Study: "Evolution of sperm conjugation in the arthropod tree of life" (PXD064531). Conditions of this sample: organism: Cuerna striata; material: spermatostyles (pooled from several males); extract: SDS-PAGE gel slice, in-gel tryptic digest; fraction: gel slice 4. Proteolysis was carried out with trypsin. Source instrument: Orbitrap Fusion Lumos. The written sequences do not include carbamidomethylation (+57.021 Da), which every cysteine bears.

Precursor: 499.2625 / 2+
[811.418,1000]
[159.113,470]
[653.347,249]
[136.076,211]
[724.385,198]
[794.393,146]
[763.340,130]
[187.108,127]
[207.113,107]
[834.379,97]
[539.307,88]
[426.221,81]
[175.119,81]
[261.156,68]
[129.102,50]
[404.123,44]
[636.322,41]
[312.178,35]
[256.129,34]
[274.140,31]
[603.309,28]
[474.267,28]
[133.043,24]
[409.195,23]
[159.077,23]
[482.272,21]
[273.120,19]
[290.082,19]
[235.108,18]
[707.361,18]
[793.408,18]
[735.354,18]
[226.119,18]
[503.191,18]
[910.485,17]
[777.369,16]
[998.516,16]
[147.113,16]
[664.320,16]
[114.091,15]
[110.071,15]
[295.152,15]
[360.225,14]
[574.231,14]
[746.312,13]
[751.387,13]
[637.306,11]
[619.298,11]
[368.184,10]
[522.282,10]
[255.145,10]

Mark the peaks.
175.119 y1 +R
312.178 y2 +H
426.221 y3 +N
539.307 y4 +L
653.347 y5 +N
724.385 y6 +A
811.418 y7 +S
910.485 y8 +V
187.108 b2 +SV
274.140 b3 +S
295.152 y2-17
409.195 y3-17
522.282 y4-17
636.322 y5-17
707.361 y6-17
793.408 y7-18
794.393 y7-17
256.129 b3-18
159.113 a2
159.077 internal SA
273.120 internal SAN
110.071 imm. H

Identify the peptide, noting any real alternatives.
SVSANLNHR (prob. 99%)

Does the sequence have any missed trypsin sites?
The peptide contains none.

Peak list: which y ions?
y1, y2, y3, y4, y5, y6, y7 and y8.